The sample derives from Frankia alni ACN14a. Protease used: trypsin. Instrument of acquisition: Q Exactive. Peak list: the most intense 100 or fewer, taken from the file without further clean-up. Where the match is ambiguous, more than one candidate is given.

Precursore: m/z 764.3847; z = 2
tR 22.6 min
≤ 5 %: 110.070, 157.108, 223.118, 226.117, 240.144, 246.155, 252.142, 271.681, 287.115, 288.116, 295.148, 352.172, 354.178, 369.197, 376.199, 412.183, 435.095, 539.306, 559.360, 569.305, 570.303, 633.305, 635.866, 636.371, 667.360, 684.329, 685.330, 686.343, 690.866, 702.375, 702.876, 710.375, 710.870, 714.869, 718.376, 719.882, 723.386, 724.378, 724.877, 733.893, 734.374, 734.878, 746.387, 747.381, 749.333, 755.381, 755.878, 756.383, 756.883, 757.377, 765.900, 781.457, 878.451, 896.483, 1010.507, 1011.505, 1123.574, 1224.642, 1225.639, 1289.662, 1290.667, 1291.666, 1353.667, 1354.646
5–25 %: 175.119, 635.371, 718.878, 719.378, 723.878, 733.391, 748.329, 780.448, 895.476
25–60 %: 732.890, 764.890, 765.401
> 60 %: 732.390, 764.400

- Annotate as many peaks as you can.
  Imm-H at 110.07, y1-18 at 157.11, y1 at 175.12, b2-64 at 240.14, b2-17 at 287.12, y2-17 at 295.15, y3-17 at 352.17, y3 at 369.20, y5 at 539.31, b5-64 at 569.31, b5 at 633.31, y6 at 667.36, b6-64 at 684.33, b6-64 isotope at 685.33, y12^2+ at 690.87, precursor-64^2+ at 732.39, precursor-64^2+ isotope at 732.89, precursor-64^2+ 2nd isotope at 733.39, precursor-64^2+ 3rd isotope at 733.89, b6 at 748.33, b6 isotope at 749.33, precursor-18^2+ at 755.38, precursor-17^2+ at 755.88, precursor-17^2+ isotope at 756.38, precursor-17^2+ 2nd isotope at 756.88, y7 at 780.45, y7 isotope at 781.46, y8-17 at 878.45, y8 at 895.48, y8 isotope at 896.48, y9 at 1010.51, y9 isotope at 1011.51, y10 at 1123.57, y11 at 1224.64, y11 isotope at 1225.64, b12-64 at 1289.66, b12-64 isotope at 1290.67, b12-64 2nd isotope at 1291.67, b12 at 1353.67

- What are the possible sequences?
  M(+15.99)RTIDDLQVAGHR
Confidence in the match: 0.90
Alternatives: n/a

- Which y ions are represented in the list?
  y1, y3, y5, y6, y7, y8, y9, y10, y11 and y12.

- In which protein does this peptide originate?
  Phosphoglycerate kinase (pgk, Q0RH06), residues 1 to 13.